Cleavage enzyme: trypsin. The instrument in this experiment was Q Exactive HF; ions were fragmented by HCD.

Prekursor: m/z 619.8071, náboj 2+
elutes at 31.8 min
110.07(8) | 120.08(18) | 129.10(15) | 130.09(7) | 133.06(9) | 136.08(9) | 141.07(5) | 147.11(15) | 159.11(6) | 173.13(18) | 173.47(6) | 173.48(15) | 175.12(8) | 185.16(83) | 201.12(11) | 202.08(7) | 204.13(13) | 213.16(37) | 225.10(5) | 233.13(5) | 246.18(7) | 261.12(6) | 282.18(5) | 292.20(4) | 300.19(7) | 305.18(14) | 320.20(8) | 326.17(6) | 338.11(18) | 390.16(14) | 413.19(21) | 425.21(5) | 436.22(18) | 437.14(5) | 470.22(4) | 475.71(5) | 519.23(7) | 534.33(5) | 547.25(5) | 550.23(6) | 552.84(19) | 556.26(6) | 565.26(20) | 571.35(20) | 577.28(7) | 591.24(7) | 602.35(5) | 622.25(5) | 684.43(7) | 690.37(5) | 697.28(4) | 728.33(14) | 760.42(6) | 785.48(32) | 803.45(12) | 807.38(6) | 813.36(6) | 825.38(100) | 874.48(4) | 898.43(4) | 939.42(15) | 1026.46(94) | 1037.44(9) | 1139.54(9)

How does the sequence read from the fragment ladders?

The 2+ precursor ion, m/z 619.8071, has neutral mass 1237.600 Da.

Series: y; read from: C-terminus; start: water plus a proton (19.018):
y1 147.11: +128.09 = K
y2 204.13: +57.02 = G
y3 305.18: +101.05 = T
y4 436.22: +131.04 = M
y5 565.26: +129.04 = E
y6 728.33: +163.07 = Y
y7 825.38: +97.05 = P
y8 939.42: +114.04 = N
y9 1026.46: +87.04 = S
y10 1139.54: +113.08 = L/I
Remaining mass between the last y ion and MH+: 99.07 = V

b series read N-terminus first; origin at a proton (1.007):
b2 213.16: +212.15 = possibly L/I + V
b3 300.19: +87.03 = S

The peptide comes out as VLSNPYEMTGK, calculated mass 1237.601 Da. The ladders do not distinguish L from I.

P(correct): 0.99
Peak assignments: 147.11 is y1, 204.13 is y2, 305.18 is y3, 436.22 is y4, 565.26 is y5, 728.33 is y6, 825.38 is y7, 413.19 is y7++, 939.42 is y8, 470.22 is y8++, 1026.46 is y9, 1139.54 is y10, 213.16 is b2, 300.19 is b3, 129.10 is y1-H2O, 130.09 is y1-NH3, 547.25 is y5-H2O, 807.38 is y7-H2O, 282.18 is b3-H2O, 185.16 is a2, 173.13 is int(LS-CO), 201.12 is int(LS), 202.08 is int(SN), 233.13 is int(PY-CO), 261.12 is int(PY), 390.16 is int(PYE), 622.25 is int(PYEMT), 136.08 is Imm-Y